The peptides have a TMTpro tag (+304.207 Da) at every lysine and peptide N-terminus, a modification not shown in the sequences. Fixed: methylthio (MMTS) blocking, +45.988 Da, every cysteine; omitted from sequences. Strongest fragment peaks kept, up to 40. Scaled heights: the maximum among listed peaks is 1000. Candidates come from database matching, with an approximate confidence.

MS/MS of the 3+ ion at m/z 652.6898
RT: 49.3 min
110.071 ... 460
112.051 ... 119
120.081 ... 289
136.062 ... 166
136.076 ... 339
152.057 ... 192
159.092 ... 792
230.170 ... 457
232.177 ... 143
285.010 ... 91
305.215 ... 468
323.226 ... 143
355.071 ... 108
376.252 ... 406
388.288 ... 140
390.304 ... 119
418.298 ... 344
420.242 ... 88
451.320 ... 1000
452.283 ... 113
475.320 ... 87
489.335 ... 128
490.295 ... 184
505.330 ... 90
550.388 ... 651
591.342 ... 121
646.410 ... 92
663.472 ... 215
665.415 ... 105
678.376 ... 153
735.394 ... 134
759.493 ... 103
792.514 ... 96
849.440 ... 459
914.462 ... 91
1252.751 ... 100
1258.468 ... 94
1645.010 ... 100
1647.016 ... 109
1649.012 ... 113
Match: ANTSGNWEELVK
Match probability: 99%
Elemental formula: C74[13C]14H140N18[15N]4O27
Calculated mass: 1955.0609 Da
Precursor mass error: -6.8 ppm
Backbone bonds with an ion: 10 of 11
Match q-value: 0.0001
Source protein: Clathrin heavy chain 1 (CLTC, Q00610)
Protein positions: 1144-1155
Neutral mass: 1955.048 Da
Fragment assignments:
y1: 451.320
imm(W): 159.092
y2: 550.388
cleaved tag: 305.215
b6: 849.440
b1: 376.252
y3: 663.472
b2: 490.295
b4: 678.376
b5: 735.394
b3: 591.342
y4: 792.514

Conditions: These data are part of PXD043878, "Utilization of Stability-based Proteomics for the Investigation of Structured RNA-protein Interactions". Biological source: Homo sapiens. LNCaP nuclear lysates treated with RNA ligands; SPROX, TPP or triple helix pulldown; iFASP digestion, TMT 16-plex labelling, offline C18 cleanup; LC-MS/MS on Orbitrap Exploris 480. The sample: strain: LNCaP; material: nuclear lysate. Enzyme: trypsin. Data were collected with HCD fragmentation on Orbitrap Exploris 480.